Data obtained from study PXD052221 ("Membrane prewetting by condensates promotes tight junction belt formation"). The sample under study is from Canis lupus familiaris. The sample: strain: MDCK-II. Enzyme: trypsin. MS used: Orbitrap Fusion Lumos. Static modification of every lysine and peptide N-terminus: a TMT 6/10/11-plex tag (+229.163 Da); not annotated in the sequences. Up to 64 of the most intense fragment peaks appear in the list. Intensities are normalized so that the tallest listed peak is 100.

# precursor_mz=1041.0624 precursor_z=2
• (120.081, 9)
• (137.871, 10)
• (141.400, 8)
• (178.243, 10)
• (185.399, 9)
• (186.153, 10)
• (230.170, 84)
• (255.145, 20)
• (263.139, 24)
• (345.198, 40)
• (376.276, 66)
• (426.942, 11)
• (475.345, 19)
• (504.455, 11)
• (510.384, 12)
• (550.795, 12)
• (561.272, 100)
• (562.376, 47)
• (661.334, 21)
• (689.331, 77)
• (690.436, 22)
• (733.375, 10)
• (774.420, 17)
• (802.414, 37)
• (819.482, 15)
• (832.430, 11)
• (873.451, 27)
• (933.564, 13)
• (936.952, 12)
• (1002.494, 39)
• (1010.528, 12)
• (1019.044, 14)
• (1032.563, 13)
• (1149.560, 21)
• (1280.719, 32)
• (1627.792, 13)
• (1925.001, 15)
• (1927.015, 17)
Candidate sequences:
  DTDQIAEFLEQSVK (prob. 0.99)
Modifications: only the fixed ones
Molecular formula: C86[13C]8H151N19[15N]2O31
Monoisotopic mass: 2080.1094 Da
Error: +0.4 ppm
Bonds covered: 12 of 13
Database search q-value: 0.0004
Species: Canis lupus
Precursor neutral mass: 2080.110 Da
Stretches of unproven order: T2-D3
Explained peaks: 120.081 imm F; 230.170 tag ion; 345.198 b1; 376.276 y1; 475.345 y2; 561.272 b3; 562.376 y3; 661.334 a4; 689.331 b4; 690.436 y4; 774.420 a5; 802.414 b5; 819.482 y5; 873.451 b6; 1002.494 b7; 1149.560 b8